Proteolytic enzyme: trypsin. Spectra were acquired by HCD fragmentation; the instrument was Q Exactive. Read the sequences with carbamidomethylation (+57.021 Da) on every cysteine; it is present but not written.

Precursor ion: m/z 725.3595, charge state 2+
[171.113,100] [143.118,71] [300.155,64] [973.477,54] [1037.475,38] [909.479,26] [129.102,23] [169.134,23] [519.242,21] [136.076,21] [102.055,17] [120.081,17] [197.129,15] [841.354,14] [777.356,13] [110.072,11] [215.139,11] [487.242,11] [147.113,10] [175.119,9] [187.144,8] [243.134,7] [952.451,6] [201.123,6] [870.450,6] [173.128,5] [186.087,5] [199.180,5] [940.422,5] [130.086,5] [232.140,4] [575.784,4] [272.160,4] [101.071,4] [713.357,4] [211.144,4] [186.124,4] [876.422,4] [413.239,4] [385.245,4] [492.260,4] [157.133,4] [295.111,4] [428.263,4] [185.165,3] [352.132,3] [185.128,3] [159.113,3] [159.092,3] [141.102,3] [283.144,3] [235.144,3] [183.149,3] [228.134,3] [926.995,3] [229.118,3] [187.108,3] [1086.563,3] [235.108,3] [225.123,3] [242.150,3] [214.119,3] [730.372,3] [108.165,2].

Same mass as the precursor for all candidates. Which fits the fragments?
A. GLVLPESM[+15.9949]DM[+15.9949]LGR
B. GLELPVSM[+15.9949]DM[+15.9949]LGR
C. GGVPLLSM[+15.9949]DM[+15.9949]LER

B
Matching the b and y ions to the spectrum gives 5 for A, 11 for B and 2 for C.

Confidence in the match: 0.99
Peak annotations: {"171.113": "b2", "143.118": "a2", "300.155": "b3", "973.477": "y9-64", "1037.475": "y9", "169.134": "internal PV-28", "519.242": "y9^2+", "102.055": "imm. E", "197.129": "internal PV", "841.354": "y7", "777.356": "y7-64", "215.139": "internal LE-28", "487.242": "y9-64^2+", "175.119": "y1", "243.134": "internal LE", "940.422": "y8", "232.140": "y2", "575.784": "y10^2+", "272.160": "a3", "211.144": "internal LP", "876.422": "y8-64", "413.239": "b4", "385.245": "a4", "492.260": "y4", "428.263": "y4-64", "159.113": "internal VS-28", "183.149": "internal LP-28", "187.108": "internal VS", "1086.563": "y10-64", "225.123": "internal LE-18"}